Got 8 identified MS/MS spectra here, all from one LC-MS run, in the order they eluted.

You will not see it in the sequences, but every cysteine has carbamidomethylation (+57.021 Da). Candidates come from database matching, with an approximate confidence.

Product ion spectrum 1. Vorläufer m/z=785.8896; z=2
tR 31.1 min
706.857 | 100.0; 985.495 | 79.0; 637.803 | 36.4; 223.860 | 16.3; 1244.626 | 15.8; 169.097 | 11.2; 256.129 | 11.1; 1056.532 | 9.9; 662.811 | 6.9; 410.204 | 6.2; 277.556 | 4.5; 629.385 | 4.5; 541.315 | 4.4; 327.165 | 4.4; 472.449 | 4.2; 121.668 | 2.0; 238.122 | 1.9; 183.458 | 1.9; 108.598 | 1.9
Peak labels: 985.495 = y9; 1056.532 = y10; 706.857 = y14²⁺; 256.129 = b3; 327.165 = b4; 238.122 = b3-H2O; 169.097 = internal-AP
Interpretation: SAPASTAPANPDKTDK (90%)
Modified residues: none; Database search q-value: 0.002; Organism: Pseudomonas putida; Residues whose order the peaks leave open: S1-A2, S5-T6, P8-K16

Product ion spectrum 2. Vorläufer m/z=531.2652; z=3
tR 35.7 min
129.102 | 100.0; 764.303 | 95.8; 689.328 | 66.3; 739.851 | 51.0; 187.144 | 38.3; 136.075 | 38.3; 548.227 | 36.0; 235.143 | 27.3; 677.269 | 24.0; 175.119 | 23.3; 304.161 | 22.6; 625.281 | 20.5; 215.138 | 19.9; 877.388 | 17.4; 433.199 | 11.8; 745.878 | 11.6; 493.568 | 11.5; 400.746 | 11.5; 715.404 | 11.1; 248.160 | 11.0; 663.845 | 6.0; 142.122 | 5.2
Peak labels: 175.119 = y1; 304.161 = y2; 433.199 = y3; 548.227 = y4; 677.269 = y5; 764.303 = y6; 877.388 = y7; 625.281 = y10²⁺; 689.328 = y11²⁺; 739.851 = y12²⁺; 493.568 = y12³⁺; 215.138 = b2; 715.404 = b6; 187.144 = a2
Interpretation: LTKDKEISEDEER (99%)
Modified residues: none; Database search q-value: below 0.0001; Organism: Pseudomonas putida; Residues whose order the peaks leave open: D4-E6

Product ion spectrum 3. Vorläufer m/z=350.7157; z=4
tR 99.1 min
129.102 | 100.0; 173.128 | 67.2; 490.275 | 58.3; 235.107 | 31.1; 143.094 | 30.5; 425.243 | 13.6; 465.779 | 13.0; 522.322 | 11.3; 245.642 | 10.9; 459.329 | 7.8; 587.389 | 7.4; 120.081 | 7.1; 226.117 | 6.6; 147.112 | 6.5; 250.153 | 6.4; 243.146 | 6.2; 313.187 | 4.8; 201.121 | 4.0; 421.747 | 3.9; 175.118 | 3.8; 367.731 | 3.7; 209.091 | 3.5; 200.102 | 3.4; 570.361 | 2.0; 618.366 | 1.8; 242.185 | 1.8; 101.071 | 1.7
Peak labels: 175.118 = y1; 490.275 = y4; 245.642 = y4²⁺; 618.366 = y5; 465.779 = y8²⁺; 522.322 = y9²⁺; 421.747 = y7-NH3²⁺; 201.121 = a2; 313.187 = internal-IAQ; 101.071 = immonium Q; 120.081 = immonium F
Interpretation: LDKIAQLKPAFR (90%)
Modified residues: none; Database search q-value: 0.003; Organism: Pseudomonas putida; Residues whose order the peaks leave open: L1-K3, A5-L7, P9-F11

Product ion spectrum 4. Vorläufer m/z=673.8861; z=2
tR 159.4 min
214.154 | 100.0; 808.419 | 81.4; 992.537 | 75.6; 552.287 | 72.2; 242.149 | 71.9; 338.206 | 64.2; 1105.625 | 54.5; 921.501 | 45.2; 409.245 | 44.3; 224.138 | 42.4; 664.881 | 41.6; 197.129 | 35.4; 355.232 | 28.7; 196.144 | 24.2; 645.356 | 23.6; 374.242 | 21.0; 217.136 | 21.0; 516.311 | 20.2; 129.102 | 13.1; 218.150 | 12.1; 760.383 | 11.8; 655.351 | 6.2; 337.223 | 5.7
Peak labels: 218.150 = y2; 374.242 = y4; 516.311 = y6; 645.356 = y7; 808.419 = y8; 921.501 = y9; 992.537 = y10; 1105.625 = y11; 242.149 = b2; 355.232 = b3; 129.102 = y1-H2O; 224.138 = b2-H2O; 337.223 = b3-H2O; 338.206 = b3-NH3; 409.245 = b4-NH3; 214.154 = a2; 664.881 = prec-H2O²⁺
Interpretation: QLIALYEAAGVAK (99%)
Modified residues: none; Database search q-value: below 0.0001; Organism: Pseudomonas putida; Residues whose order the peaks leave open: Q1-L2, G10-V11, A12-K13

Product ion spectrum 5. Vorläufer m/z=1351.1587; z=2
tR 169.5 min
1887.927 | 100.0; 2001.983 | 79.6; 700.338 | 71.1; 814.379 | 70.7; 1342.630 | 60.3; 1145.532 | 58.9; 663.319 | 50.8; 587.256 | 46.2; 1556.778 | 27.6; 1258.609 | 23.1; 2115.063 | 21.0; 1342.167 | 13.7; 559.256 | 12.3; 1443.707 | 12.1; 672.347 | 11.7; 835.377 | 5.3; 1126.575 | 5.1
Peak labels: 663.319 = y6; 835.377 = y8; 1145.532 = y12; 1258.609 = y13; 1887.927 = y19; 2001.983 = y20; 2115.063 = y21; 1126.575 = y22²⁺; 587.256 = b5; 700.338 = b6; 814.379 = b7; 1443.707 = b13; 1556.778 = b14; 672.347 = a6; 1342.167 = prec-H2O²⁺; 1342.630 = prec-NH3²⁺
Interpretation: GTQYHINPTGNFIIGGPVGDCGLTGR (90%)
Modified residues: only the fixed ones; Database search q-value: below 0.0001; Organism: Pseudomonas putida; Residues whose order the peaks leave open: G1-Y4, P8-I13, G15-V18, G19-D20, C21-R26

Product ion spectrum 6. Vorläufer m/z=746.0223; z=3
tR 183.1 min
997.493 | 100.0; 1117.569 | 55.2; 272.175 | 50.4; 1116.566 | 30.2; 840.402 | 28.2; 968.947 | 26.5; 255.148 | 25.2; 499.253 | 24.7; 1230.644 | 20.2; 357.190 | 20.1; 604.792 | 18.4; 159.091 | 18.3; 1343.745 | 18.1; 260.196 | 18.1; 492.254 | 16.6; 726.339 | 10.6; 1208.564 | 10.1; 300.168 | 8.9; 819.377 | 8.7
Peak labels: 492.254 = y4; 840.402 = y8; 1208.564 = y12; 604.792 = y12²⁺; 726.339 = y14²⁺; 819.377 = y15²⁺; 968.947 = y18²⁺; 300.168 = b2; 357.190 = b3; 272.175 = a2; 159.091 = immonium W
Interpretation: WLGIEWNEGPDVGGPHGPYR (90%)
Modified residues: none; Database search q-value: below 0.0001; Organism: Pseudomonas putida; Residues whose order the peaks leave open: W1-L2, I4-E5, N7-E8, G9-V12, G13-H16, G17-R20

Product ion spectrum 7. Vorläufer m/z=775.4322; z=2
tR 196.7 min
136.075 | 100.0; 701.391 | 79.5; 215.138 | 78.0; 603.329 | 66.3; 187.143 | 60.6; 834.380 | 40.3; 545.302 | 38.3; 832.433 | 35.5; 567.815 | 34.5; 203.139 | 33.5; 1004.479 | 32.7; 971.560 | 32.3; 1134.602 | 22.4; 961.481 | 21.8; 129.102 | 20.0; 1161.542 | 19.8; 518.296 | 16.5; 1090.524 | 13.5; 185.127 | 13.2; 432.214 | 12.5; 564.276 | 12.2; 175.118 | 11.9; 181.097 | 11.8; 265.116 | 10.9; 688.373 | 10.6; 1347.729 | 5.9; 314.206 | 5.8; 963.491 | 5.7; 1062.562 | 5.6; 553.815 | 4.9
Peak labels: 203.139 = y2; 215.138 = b2; 314.206 = b3; 518.296 = b5; 971.560 = b9; 1134.602 = b10; 567.815 = b10²⁺; 603.329 = b11²⁺; 1347.729 = b13; 185.127 = y2-H2O; 187.143 = a2; 136.075 = immonium Y
Interpretation: TLVGFKPDLYAAALA (99%)
Modified residues: none; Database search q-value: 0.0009; Organism: Pseudomonas putida; Residues whose order the peaks leave open: T1-L2, G4-F5, K6-L9, L14-A15

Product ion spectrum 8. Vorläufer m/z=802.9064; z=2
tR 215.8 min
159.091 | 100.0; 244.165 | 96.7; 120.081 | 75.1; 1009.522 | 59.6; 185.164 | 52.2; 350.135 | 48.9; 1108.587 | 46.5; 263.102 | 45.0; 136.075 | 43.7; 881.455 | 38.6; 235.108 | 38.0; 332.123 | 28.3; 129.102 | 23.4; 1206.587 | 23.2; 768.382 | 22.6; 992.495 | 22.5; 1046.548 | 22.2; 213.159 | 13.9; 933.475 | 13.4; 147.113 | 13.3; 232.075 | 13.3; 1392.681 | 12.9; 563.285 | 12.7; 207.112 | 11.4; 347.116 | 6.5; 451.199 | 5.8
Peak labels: 147.113 = y1; 244.165 = y2; 563.285 = y5; 933.475 = y8; 1046.548 = y9; 1206.587 = y10; 1392.681 = y11; 213.159 = b2; 129.102 = y1-H2O; 185.164 = a2; 235.108 = internal-FD-CO; 263.102 = internal-FD; 347.116 = internal-WC; 120.081 = immonium F; 159.091 = immonium W
Interpretation: IVWCLEQLGFDPK (99%)
Modified residues: only the fixed ones; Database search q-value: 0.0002; Organism: Pseudomonas putida; Residues whose order the peaks leave open: I1-V2, E6-L8, G9-D11

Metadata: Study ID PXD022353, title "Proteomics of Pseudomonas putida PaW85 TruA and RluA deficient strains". organism=Pseudomonas putida KT2440. Experimental condition: strain: PaW85 (KT2440 isogenic); material: whole cells; genotype: rluA deletion; medium: M9 glucose + casamino acids; time: mid-log phase. The protease here was trypsin. These spectra were measured on LTQ Orbitrap XL.